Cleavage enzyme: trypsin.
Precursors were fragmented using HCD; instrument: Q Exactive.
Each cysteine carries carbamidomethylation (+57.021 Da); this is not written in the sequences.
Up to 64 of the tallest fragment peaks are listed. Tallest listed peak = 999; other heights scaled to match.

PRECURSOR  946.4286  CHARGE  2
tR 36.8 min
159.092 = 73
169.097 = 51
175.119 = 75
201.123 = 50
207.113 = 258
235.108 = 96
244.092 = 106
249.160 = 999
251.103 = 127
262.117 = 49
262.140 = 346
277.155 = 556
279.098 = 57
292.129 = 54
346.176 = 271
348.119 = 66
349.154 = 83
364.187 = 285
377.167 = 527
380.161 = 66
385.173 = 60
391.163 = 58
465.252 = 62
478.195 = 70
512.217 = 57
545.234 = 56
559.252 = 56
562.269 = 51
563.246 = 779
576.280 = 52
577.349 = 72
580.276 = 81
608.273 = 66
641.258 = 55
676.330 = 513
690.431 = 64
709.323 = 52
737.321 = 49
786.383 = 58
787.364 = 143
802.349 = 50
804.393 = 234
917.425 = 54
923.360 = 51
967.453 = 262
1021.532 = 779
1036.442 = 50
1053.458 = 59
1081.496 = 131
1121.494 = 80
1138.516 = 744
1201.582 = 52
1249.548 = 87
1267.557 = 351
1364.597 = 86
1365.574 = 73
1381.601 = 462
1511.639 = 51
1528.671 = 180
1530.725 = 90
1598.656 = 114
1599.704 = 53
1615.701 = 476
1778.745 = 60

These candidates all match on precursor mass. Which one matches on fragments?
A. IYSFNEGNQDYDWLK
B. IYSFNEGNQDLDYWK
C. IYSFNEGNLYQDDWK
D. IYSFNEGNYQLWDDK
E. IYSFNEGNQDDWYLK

D = IYSFNEGNYQLWDDK. Matched ions (b and y): 11 for A, 11 for B, 11 for C, 14 for D and 11 for E.

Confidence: 0.99
Peak assignments: 249.160 = a2 | 563.246 = y4 | 1138.516 = y9 | 277.155 = b2 | 377.167 = y3 | 676.330 = y5 | 1615.701 = y13 | 1381.601 = y11 | 1267.557 = y10 | 262.140 = y2 | 364.187 = b3 | 346.176 = b3-H2O | 967.453 = y7 | 207.113 = int(SF-CO) | 804.393 = y6 | 1528.671 = y12 | 787.364 = y6-NH3 | 1081.496 = y8 | 251.103 = int(YS) | 244.092 = int(NE) | 235.108 = int(SF) | 1249.548 = y10-H2O | 1121.494 = y9-NH3 | 159.092 = imm(W) | 478.195 = int(SFNE) | 608.273 = b5-NH3 | 786.383 = y6-H2O | 391.163 = int(FNE) | 512.217 = int(YSFN) | 545.234 = y4-H2O | 292.129 = int(YQ) | 1511.639 = y12-NH3 | 262.117 = int(FN) | 737.321 = b6-NH3